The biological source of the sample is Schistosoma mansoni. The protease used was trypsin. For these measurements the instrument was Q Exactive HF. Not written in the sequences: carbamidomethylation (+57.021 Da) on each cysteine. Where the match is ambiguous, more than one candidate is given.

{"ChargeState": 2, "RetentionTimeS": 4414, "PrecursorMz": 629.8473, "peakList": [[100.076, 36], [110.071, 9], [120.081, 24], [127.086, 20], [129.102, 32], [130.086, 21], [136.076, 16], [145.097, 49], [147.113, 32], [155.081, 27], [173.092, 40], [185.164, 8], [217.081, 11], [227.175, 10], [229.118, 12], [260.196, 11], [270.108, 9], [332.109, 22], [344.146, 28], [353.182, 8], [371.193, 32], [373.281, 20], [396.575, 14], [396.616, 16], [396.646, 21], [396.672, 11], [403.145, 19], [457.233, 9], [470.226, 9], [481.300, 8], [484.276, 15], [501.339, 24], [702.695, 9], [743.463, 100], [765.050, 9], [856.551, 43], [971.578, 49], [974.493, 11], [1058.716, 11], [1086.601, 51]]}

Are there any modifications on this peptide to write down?
No, there is none to report.

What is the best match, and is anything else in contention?
ATDDLIEQLLK 99%

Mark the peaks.
743.463 → y6
1086.601 → y9
971.578 → y8
145.097 → a2
856.551 → y7
173.092 → b2
129.102 → y1-H2O
147.113 → y1
371.193 → internal IEQ
344.146 → internal DDL
155.081 → b2-H2O
501.339 → y4
332.109 → internal TDD
130.086 → y1-NH3
373.281 → y3
403.145 → b4
484.276 → internal LIEQ
229.118 → internal DL
217.081 → internal TD
260.196 → y2
227.175 → internal LI
270.108 → b3-H2O
353.182 → internal IEQ-H2O